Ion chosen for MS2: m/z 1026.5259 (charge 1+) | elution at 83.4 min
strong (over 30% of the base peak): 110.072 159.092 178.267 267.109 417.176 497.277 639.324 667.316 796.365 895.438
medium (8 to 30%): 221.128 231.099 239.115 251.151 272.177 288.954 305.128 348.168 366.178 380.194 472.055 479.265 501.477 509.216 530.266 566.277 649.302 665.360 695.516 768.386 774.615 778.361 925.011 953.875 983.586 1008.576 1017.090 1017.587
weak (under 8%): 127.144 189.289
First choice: TEWLHEVL
How sure: confident, 99%
Mods: none
Calculated mass: 1025.5182 Da
Share of listed intensity explained: 69%
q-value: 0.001
Organism: Homo sapiens
Observed mass: 1025.519 Da
Explained peaks: 110.07 is immonium H | 159.09 is immonium W | 231.10 is b2 | 239.12 is int HE-28 | 251.15 is int LH | 267.11 is int HE | 348.17 is int HEV-18 | 366.18 is int HEV | 380.19 is int LHE | 417.18 is b3 | 479.27 is y4-18 | 497.28 is y4 | 530.27 is b4 | 566.28 is int EWLH | 649.30 is b5-18 | 667.32 is b5 | 778.36 is b6-18 | 796.37 is b6 | 895.44 is b7

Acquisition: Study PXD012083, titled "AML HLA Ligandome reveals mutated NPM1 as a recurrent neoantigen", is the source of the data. Sample species: Homo sapiens. The sample: clinical group: acute myeloid leukemia; extract: HLA-bound peptides (immunoprecipitation). No protease digestion was performed before the peptides were measured. Precursor fragmentation: HCD.